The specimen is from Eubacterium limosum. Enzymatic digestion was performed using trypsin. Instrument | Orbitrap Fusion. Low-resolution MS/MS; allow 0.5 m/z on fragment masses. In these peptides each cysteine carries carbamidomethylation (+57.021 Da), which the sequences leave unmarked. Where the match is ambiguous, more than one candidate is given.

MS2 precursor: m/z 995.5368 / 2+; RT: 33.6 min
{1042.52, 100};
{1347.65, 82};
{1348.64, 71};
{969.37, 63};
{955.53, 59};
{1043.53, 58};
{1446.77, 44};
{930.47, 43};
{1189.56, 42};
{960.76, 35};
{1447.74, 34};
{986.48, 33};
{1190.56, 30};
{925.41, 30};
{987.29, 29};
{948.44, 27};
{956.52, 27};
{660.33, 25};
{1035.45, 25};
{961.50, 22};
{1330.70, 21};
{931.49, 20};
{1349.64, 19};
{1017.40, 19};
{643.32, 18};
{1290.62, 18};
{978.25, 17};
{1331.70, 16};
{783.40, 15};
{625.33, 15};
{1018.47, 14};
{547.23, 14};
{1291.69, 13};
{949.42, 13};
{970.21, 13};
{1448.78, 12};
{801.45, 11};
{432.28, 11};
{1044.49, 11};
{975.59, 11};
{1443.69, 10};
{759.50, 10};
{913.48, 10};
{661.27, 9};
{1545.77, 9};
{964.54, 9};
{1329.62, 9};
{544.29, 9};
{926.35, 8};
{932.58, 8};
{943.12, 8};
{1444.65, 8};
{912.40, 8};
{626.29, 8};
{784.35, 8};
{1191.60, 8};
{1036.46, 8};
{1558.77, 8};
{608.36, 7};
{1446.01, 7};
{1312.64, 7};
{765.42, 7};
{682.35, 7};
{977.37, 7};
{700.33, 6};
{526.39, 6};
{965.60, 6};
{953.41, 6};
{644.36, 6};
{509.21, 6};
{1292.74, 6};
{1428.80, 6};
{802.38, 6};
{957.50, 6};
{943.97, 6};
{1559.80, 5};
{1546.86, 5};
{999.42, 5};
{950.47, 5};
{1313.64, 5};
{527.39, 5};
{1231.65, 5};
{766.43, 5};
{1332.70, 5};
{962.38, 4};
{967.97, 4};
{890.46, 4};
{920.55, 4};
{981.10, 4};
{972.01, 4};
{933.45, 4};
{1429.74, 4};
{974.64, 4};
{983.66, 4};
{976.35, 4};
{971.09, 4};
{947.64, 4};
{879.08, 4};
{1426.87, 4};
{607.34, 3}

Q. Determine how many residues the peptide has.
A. Peptide length = 20 residues.

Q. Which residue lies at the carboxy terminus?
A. Arginine, R.

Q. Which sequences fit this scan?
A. GSATQVVGTFSPVVLDTGVR, probability 99%

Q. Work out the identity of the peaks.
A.
m/z 1042.52: y10
m/z 1347.65: y13
m/z 1348.64: y13 M+1
m/z 955.53: y9
m/z 1043.53: y10 M+1
m/z 1446.77: y14
m/z 930.47: b10-H2O
m/z 1189.56: y11
m/z 1447.74: y14 M+1
m/z 986.48: precursor-H2O++
m/z 1190.56: y11 M+1
m/z 948.44: b10
m/z 956.52: y9 M+1
m/z 660.33: y6
m/z 1035.45: b11
m/z 1330.70: b14
m/z 931.49: b10-H2O M+1
m/z 1017.40: b11-H2O
m/z 643.32: b7
m/z 1290.62: y12
m/z 1331.70: b14 M+1
m/z 783.40: b9-H2O
m/z 625.33: b7-H2O
m/z 547.23: y5
m/z 1291.69: y12 M+1
m/z 949.42: b10 M+1
m/z 801.45: b9
m/z 432.28: y4
m/z 1443.69: b15
m/z 759.50: y7
m/z 661.27: y6 M+1
m/z 1545.77: y15
m/z 544.29: b6
m/z 1444.65: b15 M+1
m/z 1036.46: b11 M+1
m/z 1558.77: b16
m/z 1312.64: b14-H2O
m/z 682.35: b8-H2O
m/z 700.33: b8
m/z 644.36: b7 M+1
m/z 1428.80: y14-H2O
m/z 802.38: b9 M+1
m/z 1559.80: b16 M+1
m/z 1546.86: y15 M+1
m/z 1231.65: b13

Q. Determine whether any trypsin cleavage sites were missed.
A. Zero.